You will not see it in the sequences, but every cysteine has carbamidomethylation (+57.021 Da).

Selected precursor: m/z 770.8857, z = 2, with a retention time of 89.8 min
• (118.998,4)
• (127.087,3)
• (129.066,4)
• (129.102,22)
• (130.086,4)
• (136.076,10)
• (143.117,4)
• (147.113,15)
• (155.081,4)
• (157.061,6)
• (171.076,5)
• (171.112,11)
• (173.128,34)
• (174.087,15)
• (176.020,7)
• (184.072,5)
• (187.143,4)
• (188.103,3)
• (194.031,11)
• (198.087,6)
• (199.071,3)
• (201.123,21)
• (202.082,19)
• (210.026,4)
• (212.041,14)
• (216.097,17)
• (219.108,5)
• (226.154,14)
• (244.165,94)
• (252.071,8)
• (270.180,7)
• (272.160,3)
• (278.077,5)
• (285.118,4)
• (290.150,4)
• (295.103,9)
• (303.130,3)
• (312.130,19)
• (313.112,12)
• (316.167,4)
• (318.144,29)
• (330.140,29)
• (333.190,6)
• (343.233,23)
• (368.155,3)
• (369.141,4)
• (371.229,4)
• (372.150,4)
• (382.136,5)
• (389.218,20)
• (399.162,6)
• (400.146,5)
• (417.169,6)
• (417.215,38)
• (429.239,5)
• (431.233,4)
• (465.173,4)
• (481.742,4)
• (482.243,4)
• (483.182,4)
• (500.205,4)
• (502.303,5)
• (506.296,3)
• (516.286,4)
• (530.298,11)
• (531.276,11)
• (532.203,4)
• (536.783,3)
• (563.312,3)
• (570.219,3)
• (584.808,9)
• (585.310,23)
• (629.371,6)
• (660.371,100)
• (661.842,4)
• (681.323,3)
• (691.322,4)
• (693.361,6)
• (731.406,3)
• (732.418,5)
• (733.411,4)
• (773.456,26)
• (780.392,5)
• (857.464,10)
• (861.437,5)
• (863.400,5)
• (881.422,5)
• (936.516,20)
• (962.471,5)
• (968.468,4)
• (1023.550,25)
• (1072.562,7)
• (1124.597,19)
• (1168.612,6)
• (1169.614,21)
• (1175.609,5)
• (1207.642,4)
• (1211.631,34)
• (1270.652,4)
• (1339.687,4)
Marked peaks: y1 +K (147.113), y2 +P (244.165), y3 +V (343.233), y4 +Y (506.296), y5 +G (563.312), y6 +P (660.371), y7 +L (773.456), y8 +Y (936.516), y9 +S (1023.550), y10 +T (1124.597), y11 +S (1211.631), y12 +Q (1339.687), b2 +NS (202.082), b3 +Q (330.140), b4 +S (417.169), y1-18 (129.102), y1-17 (130.086), y2-18 (226.154), b2-18 (184.072), b3-18 (312.130), b3-17 (313.112), b4-18 (399.162), b4-17 (400.146), b5-18 (500.205), a2 (174.087), int(PG-28) (127.087), int(PG) (155.081), int(SQ-28) (188.103), int(SQ-18) (198.087), int(SQ) (216.097), int(SQS-18) (285.118), int(SQS) (303.130), int(PGY) (318.144), int(PGYV) (417.215), immonium Y (136.076)
Sequence: NSQSTSYLPGYVPK
Estimated confidence: very high
Mods: none; Chemical formula: C69H105N17O23; Precursor error: -0.0 ppm; Share of listed intensity explained: 59%; Bonds covered: 12 of 13; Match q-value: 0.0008; Neutral mass: 1539.757 Da

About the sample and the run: Species in the dataset: Homo sapiens and Mus musculus. The sample was digested using trypsin. Measurements were performed with Q Exactive as the instrument.